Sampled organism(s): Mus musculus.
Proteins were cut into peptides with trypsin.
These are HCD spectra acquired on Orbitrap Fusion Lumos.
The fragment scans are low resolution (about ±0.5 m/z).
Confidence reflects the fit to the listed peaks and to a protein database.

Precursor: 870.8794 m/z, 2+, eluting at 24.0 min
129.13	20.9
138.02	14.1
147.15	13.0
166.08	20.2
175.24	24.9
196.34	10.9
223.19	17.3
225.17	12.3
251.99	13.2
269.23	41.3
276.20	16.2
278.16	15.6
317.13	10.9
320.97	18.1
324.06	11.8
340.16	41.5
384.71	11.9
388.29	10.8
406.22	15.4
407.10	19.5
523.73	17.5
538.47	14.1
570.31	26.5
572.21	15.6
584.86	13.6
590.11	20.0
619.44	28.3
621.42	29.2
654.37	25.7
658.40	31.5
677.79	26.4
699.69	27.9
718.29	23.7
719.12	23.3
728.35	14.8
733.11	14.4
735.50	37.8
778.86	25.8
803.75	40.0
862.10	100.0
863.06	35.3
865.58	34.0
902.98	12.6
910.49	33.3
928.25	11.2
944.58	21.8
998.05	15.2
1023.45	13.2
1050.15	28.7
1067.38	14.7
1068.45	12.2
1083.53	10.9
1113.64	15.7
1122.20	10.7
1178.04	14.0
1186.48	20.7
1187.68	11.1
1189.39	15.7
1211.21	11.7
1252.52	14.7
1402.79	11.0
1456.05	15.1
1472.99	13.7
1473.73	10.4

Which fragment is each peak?
147.15  y1 +K
278.16  y2 +M
406.22  y3 +Q
1023.45  y8
269.23  b2 +MH
340.16  b3 +A
590.11  b5 +SY
718.29  b6 +Q
129.13  y1-H2O
388.29  y3-H2O
572.21  b5-H2O
1186.48  b10-H2O
862.10  parent-H2O²⁺

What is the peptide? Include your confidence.
MHASYQETQQMQMK [0.99]

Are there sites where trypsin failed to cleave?
Zero missed sites.

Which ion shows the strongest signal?
The peak at m/z 862.10 comes from parent-H2O²⁺, that is, the whole peptide after loss of water.